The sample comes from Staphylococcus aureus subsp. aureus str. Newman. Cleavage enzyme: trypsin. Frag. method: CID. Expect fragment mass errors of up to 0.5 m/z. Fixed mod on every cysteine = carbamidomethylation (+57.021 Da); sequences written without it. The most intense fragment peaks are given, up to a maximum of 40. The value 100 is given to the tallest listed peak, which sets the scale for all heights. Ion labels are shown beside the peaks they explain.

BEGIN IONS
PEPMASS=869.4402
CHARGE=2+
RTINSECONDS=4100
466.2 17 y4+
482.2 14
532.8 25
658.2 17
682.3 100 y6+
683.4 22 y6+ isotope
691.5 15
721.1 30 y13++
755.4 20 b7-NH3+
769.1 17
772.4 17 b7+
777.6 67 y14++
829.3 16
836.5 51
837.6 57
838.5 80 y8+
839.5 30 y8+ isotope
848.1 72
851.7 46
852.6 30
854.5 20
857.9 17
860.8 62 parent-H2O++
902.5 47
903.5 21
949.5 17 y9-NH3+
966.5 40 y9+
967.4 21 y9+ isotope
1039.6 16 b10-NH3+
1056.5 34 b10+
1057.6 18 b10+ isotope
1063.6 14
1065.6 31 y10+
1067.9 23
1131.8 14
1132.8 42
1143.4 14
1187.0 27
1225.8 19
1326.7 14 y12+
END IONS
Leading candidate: ALLNNM(ox)VQGVSQ(deam)GYVK, probable
Modified residues: oxidation on M6 and deamidation on Q12
Elemental formula: C75H124N20O25S
Monoisotopic mass: 1736.8767 Da
Bonds covered: 8 of 15
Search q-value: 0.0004
Taxon: Staphylococcus aureus